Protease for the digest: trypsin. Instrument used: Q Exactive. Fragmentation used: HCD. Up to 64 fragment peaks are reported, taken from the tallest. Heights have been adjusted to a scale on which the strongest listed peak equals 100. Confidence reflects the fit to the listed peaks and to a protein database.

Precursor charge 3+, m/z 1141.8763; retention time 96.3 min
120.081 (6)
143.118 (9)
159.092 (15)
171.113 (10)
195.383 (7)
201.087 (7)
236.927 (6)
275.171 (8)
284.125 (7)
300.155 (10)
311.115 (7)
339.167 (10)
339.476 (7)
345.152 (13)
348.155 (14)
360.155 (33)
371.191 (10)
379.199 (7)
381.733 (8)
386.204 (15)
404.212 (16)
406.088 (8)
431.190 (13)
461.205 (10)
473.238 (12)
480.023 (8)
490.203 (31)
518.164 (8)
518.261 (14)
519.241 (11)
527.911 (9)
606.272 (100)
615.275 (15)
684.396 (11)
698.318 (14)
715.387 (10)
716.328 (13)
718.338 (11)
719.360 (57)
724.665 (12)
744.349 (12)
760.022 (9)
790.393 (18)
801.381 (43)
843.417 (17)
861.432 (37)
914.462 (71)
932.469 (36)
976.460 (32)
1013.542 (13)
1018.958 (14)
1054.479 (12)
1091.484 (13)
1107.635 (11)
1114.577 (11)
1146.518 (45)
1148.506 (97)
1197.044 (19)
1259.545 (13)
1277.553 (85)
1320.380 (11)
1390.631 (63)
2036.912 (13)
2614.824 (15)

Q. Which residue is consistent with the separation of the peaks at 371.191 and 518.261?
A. The two peaks differ by 147.070; this matches phenylalanine (F), residue mass 147.068.

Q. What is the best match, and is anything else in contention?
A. AVEAFEATLVTPSAPFDTWLEGDDAALSDEQK
Reliability: 0.99

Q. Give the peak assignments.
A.
275.171	y2
404.212	y3
519.241	y4
606.272	y5
719.360	y6
790.393	y7
861.432	y8
976.460	y9
1091.484	y10
1148.506	y11
1277.553	y12
1390.631	y13
2036.912	y18
1018.958	y18^2+
1054.479	y19^2+
1146.518	y21^2+
1197.044	y22^2+
171.113	b2
300.155	b3
371.191	b4
518.261	b5
718.338	b7
932.469	b9
386.204	y3-H2O
843.417	y8-H2O
1259.545	y12-H2O
801.381	b8-H2O
914.462	b9-H2O
1114.577	b11-H2O
143.118	a2
201.087	int EA
348.155	int EAF
360.155	int PFD
431.190	int APFD
461.205	int PFDT
615.275	int PSAPFD
120.081	imm(F)
159.092	imm(W)

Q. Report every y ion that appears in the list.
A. y2, y3, y4, y5, y6, y7, y8, y9, y10, y11, y12, y13, y18, y19, y21 and y22.